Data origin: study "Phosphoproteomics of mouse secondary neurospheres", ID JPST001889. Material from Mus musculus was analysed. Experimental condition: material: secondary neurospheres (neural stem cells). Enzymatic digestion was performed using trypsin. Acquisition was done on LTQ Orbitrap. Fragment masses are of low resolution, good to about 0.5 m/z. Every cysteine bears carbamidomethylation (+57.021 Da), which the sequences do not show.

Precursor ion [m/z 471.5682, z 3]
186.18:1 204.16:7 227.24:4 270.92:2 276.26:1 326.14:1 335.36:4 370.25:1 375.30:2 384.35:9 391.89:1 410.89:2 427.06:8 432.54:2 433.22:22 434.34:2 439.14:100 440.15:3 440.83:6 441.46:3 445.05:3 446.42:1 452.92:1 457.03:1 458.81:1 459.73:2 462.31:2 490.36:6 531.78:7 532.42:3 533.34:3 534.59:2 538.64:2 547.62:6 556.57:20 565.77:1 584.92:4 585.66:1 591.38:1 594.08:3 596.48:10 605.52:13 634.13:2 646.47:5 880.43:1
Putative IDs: {"RRAS(ph)SEIVTEGK": "90%", "RRASS(ph)EIVTEGK": "10%"}
Positional isomers that this scan does not fully resolve.
Modifications: phosphorylation on S4
Error: +0.5 ppm
Share of listed intensity explained: 69%
From protein: Sentrin-specific protease 7 (Senp7, Q8BUH8)
Protein's organism: Mus musculus
Residues the ladder does not order: R1-E6, T9-E10, G11-K12
Ion assignments (first sequence): 204.16 -> y2; 227.24 -> b4-H3PO4++; 335.36 -> b6-H3PO4++; 375.30 -> b6-H2O++; 384.35 -> b3 or b6++; 439.14 -> p-H3PO4+++; 440.83 -> b7++; 441.46 -> b8-H3PO4++; 490.36 -> b8++; 556.57 -> b10-H3PO4++; 584.92 -> b11-H3PO4++; 596.48 -> b10-H2O++; 605.52 -> b10++; 646.47 -> y6